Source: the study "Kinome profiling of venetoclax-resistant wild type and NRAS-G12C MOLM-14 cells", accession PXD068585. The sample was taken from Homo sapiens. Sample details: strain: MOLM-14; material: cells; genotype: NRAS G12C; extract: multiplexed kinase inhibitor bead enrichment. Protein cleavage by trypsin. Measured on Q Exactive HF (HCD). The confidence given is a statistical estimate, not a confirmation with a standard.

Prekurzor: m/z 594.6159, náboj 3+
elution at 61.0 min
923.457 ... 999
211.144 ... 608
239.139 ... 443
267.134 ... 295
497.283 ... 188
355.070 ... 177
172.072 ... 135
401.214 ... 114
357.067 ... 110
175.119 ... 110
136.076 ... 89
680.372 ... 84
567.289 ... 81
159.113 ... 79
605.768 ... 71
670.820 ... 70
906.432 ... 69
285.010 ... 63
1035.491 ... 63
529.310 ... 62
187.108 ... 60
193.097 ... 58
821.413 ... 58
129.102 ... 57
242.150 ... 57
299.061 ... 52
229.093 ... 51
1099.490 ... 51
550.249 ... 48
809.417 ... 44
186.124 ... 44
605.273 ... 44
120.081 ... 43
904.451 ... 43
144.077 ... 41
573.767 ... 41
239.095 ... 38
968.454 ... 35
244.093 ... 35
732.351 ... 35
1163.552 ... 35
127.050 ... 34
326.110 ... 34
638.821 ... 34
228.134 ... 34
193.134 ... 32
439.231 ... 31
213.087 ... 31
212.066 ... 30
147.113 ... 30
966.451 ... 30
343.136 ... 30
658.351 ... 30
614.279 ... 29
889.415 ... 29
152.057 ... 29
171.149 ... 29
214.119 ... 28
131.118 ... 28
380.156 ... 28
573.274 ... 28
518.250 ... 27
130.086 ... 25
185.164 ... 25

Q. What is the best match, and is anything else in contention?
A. NGGNVLQMM[Oxidation]YEKPER
Est. probability: 0.90
Also possible: NGGNVLQM[Oxidation]MYEKPER - 0.05

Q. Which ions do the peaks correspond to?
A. 175.119 [y1], 401.214 [y3], 529.310 [y4], 658.351 [y5], 821.413 [y6], 968.454 [y7], 1099.490 [y8], 550.249 [y8 2+], 614.279 [y9 2+], 670.820 [y10 2+], 172.072 [b2], 229.093 [b3], 343.136 [b4], 904.451 [y7-CH4SO], 1035.491 [y8-CH4SO], 518.250 [y8-CH4SO 2+], 1163.552 [y9-CH4SO], 605.273 [y9-H2O 2+], 605.768 [y9-NH3 2+], 638.821 [y10-CH4SO 2+], 212.066 [b3-NH3], 326.110 [b4-NH3], 144.077 [a2], 136.076 [immonium Y]

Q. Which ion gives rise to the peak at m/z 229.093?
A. m/z 229.093 corresponds to b3, i.e. the first 3 residues (NGG), charge 1+.

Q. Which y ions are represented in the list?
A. y1, y3, y4, y5, y6, y7, y8, y9 and y10.